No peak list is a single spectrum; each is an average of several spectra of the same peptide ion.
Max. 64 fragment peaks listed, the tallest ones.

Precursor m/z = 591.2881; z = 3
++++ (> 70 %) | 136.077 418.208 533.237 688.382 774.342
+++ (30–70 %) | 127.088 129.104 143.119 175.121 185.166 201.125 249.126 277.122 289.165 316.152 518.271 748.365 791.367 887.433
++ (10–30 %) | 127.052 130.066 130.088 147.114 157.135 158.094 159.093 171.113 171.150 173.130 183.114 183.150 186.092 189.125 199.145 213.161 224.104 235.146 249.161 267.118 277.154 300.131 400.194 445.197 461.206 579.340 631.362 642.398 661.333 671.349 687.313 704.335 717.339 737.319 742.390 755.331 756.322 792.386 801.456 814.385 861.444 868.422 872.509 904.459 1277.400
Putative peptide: FESEVYILS(carb)KDEGGR
Conf.: confident, 99%
Molecular formula: C77H118N20O28
Intensity explained: 48%
Order not shown by the fragments: F1-E2, S3-Y6
Peak annotations: 136.077 [imm. Y], 158.094 [y1-NH3], 175.121 [y1], 249.126 [a2], 249.161 [int(YI-CO)], 267.118 [y5++], 277.122 [b2], 277.154 [int(YI)], 289.165 [y3], 316.152 [int(SEV)], 400.194 [y4-H2O], 418.208 [y4], 445.197 [int(ESEV)], 533.237 [y5], 661.333 [y6], 737.319 [b6-H2O], 755.331 [b6], 756.322 [b6 iso1], 774.342 [y7-NH3], 791.367 [y7], 868.422 [b7], 887.433 [y8-NH3], 904.459 [y8]

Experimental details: The sample derives from Escherichia coli. The spectra were recorded with HCD fragmentation.